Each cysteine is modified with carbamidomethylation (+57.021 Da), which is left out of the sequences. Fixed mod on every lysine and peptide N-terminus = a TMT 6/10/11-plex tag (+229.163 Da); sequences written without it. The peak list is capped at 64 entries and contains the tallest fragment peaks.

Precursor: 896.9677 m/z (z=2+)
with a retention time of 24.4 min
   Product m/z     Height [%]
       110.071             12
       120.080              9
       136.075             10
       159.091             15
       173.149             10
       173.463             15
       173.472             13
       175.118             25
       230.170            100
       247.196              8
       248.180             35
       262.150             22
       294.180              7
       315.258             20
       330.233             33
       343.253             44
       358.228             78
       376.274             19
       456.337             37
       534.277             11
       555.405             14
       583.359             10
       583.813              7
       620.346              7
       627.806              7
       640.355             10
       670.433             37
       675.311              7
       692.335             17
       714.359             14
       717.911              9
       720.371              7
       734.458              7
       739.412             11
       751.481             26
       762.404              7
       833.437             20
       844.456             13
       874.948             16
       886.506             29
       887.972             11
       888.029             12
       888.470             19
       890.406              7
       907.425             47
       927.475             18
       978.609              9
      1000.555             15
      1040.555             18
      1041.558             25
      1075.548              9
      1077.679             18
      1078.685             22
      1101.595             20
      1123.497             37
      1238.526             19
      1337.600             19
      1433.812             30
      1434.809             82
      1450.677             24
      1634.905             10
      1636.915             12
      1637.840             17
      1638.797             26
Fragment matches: [(230.170, "tag ion"), (907.425, "y8"), (343.253, "b1"), (456.337, "b2"), (1123.497, "y10"), (670.433, "b4"), (886.506, "b6"), (175.118, "y1"), (1450.677, "y13"), (262.150, "y2"), (1101.595, "b8"), (315.258, "a1"), (1337.600, "y12"), (1238.526, "y11"), (692.335, "y6"), (1000.555, "b7"), (555.405, "b3"), (120.080, "immonium F"), (675.311, "y6-NH3"), (890.406, "y8-NH3")]
What it could be:
1. LLVDTDNTPGFESR (99%)
Elemental formula: C75[13C]4H126N19[15N]O27
Precursor error: +0.1 ppm
Protein: Vacuolar calcium ion transporter (CTHT_0041470, G0SA96)
Position in protein: 115-128
Species: Chaetomium thermophilum
Further peaks fit a co-eluting peptide: QPGSDVNLPPVVLAR [z=2] - b5 714.359, y7 751.481, b7 927.475, y9 978.609, b8 1040.555, y10 1077.679, y14 1433.812

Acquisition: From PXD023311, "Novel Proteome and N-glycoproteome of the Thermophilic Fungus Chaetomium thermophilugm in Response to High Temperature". Sampled organism(s): Thermochaetoides thermophila. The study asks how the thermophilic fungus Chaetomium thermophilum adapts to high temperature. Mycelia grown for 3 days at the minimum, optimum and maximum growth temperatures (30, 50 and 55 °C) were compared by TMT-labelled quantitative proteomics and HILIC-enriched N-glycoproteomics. Recorded for this sample: strain: CGMCC 3.17990; material: mycelium; medium: CCM medium; time: 3 days growth; temperature: 30, 50 and 55 °C mixed in one TMT set; fraction: 12. The proteins underwent trypsin digestion. Acquisition: HCD on Q Exactive Plus.